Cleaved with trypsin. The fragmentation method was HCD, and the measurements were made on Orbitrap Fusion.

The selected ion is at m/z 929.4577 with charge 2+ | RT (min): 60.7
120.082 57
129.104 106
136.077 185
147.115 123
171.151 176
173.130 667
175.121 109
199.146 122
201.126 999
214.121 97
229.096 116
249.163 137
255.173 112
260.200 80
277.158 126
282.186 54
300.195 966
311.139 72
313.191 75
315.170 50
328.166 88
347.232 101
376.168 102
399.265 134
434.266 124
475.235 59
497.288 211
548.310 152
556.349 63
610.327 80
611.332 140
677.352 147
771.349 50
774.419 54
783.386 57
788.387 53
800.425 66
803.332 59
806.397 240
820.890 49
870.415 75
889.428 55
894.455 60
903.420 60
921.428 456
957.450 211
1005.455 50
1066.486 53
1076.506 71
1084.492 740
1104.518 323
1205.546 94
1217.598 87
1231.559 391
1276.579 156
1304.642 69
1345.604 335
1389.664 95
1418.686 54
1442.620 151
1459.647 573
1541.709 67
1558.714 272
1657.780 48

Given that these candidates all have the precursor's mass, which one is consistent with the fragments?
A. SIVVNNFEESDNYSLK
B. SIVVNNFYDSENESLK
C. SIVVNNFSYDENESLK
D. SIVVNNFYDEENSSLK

Option D. Number of matched b and y ions: 13 for A, 15 for B, 13 for C and 18 for D.

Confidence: 0.99
What each peak is: b2 at 201.126 | b3 at 300.195 | y9 at 1084.492 | a2 at 173.130 | y12 at 1459.647 | y8 at 921.428 | y10 at 1231.559 | y11 at 1345.604 | y13 at 1558.714 | y7 at 806.397 | immonium Y at 136.077 | VV-CO internal at 171.151 | y5 at 548.310 | y12-NH3 at 1442.620 | y6 at 677.352 | b4 at 399.265 | y4 at 434.266 | y1 at 147.115 | VV internal at 199.146 | NN internal at 229.096 | y1-H2O at 129.104 | NNF internal at 376.168 | y3 at 347.232 | VN internal at 214.121 | VNN internal at 328.166 | b6-NH3 at 610.327 | y2 at 260.200 | VVN internal at 313.191 | y8-H2O at 903.420 | VNNF internal at 475.235 | immonium F at 120.082 | b3-H2O at 282.186 | b7 at 774.419 | y7-H2O at 788.387 | y9-H2O at 1066.486 | y13-NH3^2+ at 771.349 | y14-NH3^2+ at 820.890 | y14 at 1657.780
Likely also present: EAQAALAEAQEDLESER (2+), giving y1 at 175.121 | y8 at 1005.455 | y10 at 1205.546 | y11 at 1276.579 | y12 at 1389.664